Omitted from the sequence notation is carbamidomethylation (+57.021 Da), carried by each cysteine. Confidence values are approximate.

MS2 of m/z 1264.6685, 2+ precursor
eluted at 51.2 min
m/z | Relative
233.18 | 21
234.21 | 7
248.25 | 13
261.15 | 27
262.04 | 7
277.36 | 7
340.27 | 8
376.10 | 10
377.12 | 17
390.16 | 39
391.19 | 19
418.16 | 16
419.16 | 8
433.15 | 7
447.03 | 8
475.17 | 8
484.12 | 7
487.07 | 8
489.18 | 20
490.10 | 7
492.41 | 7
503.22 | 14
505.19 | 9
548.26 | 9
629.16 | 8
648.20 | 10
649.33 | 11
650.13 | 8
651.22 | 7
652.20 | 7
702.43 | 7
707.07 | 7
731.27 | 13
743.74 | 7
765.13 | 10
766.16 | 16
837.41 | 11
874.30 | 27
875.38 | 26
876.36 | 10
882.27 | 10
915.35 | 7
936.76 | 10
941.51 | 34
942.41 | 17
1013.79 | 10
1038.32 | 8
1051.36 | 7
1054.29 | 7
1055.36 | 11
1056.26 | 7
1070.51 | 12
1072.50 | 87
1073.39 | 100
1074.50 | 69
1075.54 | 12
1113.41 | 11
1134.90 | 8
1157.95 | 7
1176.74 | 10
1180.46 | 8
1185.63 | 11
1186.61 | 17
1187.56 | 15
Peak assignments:
y4: 418.16
y5: 489.18
y7: 731.27
y9: 941.51
y13²⁺: 649.33
b8: 915.35
b10: 1073.39
b4-H2O: 447.03
b10-H2O: 1055.36
y11 or b11-NH3: 1113.41
y5+i: 490.10
y9+i: 942.41
b10-H2O+i: 1056.26
b10+i: 1074.50
Sequences that fit:
1. TISYLEAHGTGTALGDPIEIAGLTK - 99%
PTMs: none
Molecular formula: C112H182N28O38
Calculated monoisotopic mass: 2527.3170 Da
Mass error: +2.2 ppm
Cleavages seen: 7 of 24
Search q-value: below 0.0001
Residues the ladder does not order: T1-H8, G9-T10, G11-T12, A13-D16, P17-I18, E19-I20, G22-K25

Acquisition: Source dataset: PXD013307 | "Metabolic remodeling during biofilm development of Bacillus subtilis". The sample was obtained from Bacillus subtilis subsp. subtilis NCIB 3610 = ATCC 6051 = DSM 10. Sample details: strain: NCIB 3610; material: pellicle biofilm cells; time: 28 h. Enzymatic digestion was performed using trypsin. Precursor fragmentation: HCD. Fragment m/z values are accurate only to about 0.5.